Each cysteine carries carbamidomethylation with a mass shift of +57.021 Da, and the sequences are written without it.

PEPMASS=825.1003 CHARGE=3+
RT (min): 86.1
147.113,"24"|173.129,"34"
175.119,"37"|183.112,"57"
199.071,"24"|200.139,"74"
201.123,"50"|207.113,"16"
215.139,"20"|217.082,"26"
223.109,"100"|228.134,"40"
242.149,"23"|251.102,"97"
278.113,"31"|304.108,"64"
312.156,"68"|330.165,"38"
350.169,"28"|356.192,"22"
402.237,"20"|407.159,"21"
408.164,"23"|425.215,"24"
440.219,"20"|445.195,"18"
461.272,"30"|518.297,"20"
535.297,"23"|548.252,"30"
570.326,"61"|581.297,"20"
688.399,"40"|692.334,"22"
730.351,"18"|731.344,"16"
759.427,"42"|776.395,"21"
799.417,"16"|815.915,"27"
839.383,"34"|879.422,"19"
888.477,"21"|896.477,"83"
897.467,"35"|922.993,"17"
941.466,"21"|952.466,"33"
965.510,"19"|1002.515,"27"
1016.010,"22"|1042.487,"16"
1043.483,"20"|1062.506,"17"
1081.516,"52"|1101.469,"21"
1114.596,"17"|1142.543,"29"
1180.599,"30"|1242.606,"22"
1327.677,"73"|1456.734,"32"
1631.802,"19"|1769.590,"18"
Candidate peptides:
1. ISELDAFLKEPDLNEANLSNLK (very high, 99%)
Modified residues: none; Chemical formula: C109H177N27O38; Precursor error: +1.7 ppm; Cleavages seen: 14 of 21; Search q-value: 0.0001; Protein match: Proteasome activator complex subunit 1 (PSME1, Q4U5R3); Location: 37-58; Neutral mass: 2472.279 Da; Order not shown by the fragments: D5-A6, L8-K9, P11-L13, N17-L18, S19-L21
Ion assignments: 147.113 [y1] | 461.272 [y4] | 688.399 [y6] | 759.427 [y7] | 888.477 [y8] | 1002.515 [y9] | 1327.677 [y12] | 1456.734 [y13] | 922.993 [y16^2] | 1016.010 [y18^2] | 1180.599 [y21^2] | 201.123 [b2] | 330.165 [b3] | 776.395 [b7] | 183.112 [b2-H2O] | 312.156 [b3-H2O] | 941.466 [b17-H2O^2] | 173.129 [a2] | 445.195 [int. SELD] | 518.297 [int. FLKE]

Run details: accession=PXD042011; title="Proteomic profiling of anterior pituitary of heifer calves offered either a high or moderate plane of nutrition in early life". The material is from Bos taurus. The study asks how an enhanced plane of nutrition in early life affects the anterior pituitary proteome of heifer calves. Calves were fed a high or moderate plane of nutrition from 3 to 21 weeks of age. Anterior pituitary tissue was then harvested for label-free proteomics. Sample conditions: material: anterior pituitary; treatment: high plane of nutrition; time: 21 weeks of age. Protease for the digest: trypsin. Spectra were acquired by HCD fragmentation; the instrument was Q Exactive HF.